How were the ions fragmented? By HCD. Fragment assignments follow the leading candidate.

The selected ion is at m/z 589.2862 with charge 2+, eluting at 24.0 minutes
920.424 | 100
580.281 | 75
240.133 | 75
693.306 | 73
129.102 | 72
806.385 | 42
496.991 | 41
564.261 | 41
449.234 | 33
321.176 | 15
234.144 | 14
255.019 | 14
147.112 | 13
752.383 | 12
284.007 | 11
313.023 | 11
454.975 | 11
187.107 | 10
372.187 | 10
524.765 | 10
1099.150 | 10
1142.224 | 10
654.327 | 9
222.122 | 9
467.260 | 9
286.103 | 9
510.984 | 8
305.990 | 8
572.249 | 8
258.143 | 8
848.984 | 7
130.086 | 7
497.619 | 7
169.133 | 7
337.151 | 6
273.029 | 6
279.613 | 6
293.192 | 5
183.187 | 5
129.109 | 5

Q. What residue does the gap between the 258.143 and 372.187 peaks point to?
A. Subtraction gives 114.044, which matches the residue mass of asparagine (N) (114.043).

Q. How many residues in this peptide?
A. 10 residues long.

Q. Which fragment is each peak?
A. y1-H2O at 129.10, y1-NH3 at 130.09, y1 at 147.11, y2 at 234.14, b2-H2O at 240.13, b2 at 258.14, y3 at 321.18, b3 at 372.19, y4 at 449.23, b4-H2O at 467.26, y9^2+ at 524.77, y5 at 564.26, p-H2O^2+ at 580.28, y6 at 693.31, y7 at 806.39, y8 at 920.42

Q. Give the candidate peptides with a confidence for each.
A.
* EKNLEDQSSK, 99%